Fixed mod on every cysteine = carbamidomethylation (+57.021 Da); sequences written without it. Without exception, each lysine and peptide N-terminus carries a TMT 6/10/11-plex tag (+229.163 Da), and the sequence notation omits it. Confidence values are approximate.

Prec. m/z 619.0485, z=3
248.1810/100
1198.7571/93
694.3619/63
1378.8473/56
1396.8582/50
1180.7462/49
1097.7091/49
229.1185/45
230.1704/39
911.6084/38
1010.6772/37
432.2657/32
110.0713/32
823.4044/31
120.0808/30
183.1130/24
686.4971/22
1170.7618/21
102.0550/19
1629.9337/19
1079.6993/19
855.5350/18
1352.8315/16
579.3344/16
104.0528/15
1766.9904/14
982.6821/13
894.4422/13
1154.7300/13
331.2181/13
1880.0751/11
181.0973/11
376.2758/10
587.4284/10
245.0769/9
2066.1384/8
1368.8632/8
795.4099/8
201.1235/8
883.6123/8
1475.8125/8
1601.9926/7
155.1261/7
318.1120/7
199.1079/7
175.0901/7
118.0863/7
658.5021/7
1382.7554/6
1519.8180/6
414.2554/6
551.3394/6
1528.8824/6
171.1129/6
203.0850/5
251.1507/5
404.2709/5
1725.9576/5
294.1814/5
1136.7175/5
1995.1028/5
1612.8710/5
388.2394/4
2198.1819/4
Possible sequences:
  KVPQVSTPTLVEV (firm)
Mods: only the fixed ones
Elemental formula: C79[13C]8H149N17[15N]2O24
Monoisotopic mass: 1854.1232 Da
Mass error: +0.3 ppm
Measured neutral mass: 1854.124 Da
Order not fixed by the main ion series: P3-Q4, P8-T9, L10-E12
Peak identities: {"1198.7571": "b7", "1378.8473": "b9-H2O", "1396.8582": "b9", "1180.7462": "b7-H2O", "1097.7091": "b6", "229.1185": "y2-H2O", "230.1704": "intact tag", "911.6084": "b4", "1010.6772": "b5", "686.4971": "b2", "1170.7618": "a7", "102.0550": "imm(E)", "1079.6993": "b6-H2O", "982.6821": "a5", "587.4284": "b1", "1368.8632": "a9", "883.6123": "a4", "118.0863": "y1", "658.5021": "a2"}

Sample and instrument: The sample analysed here came from Homo sapiens. Sample details: material: esophageal biopsy; multiplexed: Barrett's esophagus, paired adjacent normal and non-Barrett's control biopsies. Digestion was done with trypsin. The instrument in this experiment was Q Exactive HF-X. Multiply charged fragments may be listed at their singly charged m/z, since the data were charge-deconvoluted.